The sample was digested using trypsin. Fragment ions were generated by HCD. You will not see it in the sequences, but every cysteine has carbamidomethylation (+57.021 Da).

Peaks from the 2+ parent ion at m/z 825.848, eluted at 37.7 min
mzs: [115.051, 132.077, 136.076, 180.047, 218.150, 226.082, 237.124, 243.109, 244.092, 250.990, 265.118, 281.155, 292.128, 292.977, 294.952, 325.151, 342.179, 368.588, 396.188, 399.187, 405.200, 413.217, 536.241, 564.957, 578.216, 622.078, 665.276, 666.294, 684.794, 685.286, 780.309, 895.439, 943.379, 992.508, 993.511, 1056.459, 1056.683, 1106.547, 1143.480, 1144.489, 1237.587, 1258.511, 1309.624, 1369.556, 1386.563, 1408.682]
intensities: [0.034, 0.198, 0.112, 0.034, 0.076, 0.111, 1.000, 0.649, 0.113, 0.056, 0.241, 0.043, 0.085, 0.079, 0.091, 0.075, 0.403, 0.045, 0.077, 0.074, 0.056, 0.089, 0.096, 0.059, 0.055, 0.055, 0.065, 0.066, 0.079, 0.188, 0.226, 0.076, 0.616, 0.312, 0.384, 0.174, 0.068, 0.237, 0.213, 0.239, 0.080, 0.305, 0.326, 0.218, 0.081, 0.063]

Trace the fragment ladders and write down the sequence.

A precursor at m/z 825.848 with charge 2+ means a neutral mass of 1649.681 Da.

Here is the y series, read from the C-terminus and starting from water plus a proton (19.018):
y? 405.200: +386.182 = a gap that this step does not resolve
y? 536.241: +131.041 = M
y? 665.276: +129.035 = E
y? 780.309: +115.033 = D
y? 943.379: +163.070 = Y
y? 1056.459: +113.080 = L/I
y? 1143.480: +87.021 = S
y? 1258.511: +115.031 = D
y? 1386.563: +128.052 = Q
The gap from the last y ion to the whole peptide (MH+) is 264.13, which corresponds to a gap (could be T + Y, in either order)

What the steps support is (264.13 Da)QDSLYDEM(386.182 Da); they leave the rest open. Mass does not tell L from I, so L stands for either.

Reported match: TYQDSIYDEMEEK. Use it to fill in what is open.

The gap of 264.13 is TY, calculated 264.111.
The gap of 386.182 is EEK, calculated 386.180.
The whole peptide comes to 1649.677 Da, against 1649.681 measured.

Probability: 0.99
Matched peaks:
m/z 405.200: y(3)
m/z 536.241: y(4)
m/z 665.276: y(5)
m/z 780.309: y(6)
m/z 943.379: y(7)
m/z 1056.459: y(8)
m/z 1143.480: y(9)
m/z 1258.511: y(10)
m/z 1386.563: y(11)
m/z 265.118: b(2)
m/z 1369.556: y(11)-NH3
m/z 684.794: y(11)-H2O 2+
m/z 685.286: y(11)-NH3 2+
m/z 578.216: b(5)-NH3
m/z 237.124: a(2)
m/z 244.092: internal QD
m/z 292.128: internal YQ
m/z 136.076: imm. Y
m/z 1144.489: y(9) M+1